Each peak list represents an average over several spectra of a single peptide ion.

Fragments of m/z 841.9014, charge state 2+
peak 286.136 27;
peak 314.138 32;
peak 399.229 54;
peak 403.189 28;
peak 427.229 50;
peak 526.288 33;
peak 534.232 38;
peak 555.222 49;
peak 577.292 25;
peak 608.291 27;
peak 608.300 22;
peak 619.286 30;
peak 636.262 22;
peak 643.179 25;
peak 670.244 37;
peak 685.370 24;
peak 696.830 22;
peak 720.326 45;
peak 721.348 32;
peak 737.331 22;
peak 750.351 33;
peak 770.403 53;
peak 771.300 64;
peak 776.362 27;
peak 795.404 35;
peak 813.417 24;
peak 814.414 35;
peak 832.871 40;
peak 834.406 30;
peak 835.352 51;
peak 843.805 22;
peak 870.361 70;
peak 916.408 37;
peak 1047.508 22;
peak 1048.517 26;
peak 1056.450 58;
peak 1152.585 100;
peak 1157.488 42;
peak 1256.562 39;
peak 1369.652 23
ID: GAGQIVTWVTDPMHGN (prob. 99%)
Mods: none
Chemical formula: C73H111N21O23S
Monoisotopic mass: 1681.7882 Da
Cleavages seen: 8 of 15
Matched peaks:
- 314.138: b4+
- 399.229: a5+
- 427.229: b5+
- 526.288: b6+
- 555.222: y5+
- 670.244: y6+
- 771.300: y7+
- 795.404: b8-H2O+
- 813.417: b8+
- 832.871: p-H2O++
- 870.361: y8+
- 1056.450: y9+
- 1157.488: y10+
- 1256.562: y11+
- 1369.652: y12+

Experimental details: The sample material stems from Zea mays. Fragmentation by CID.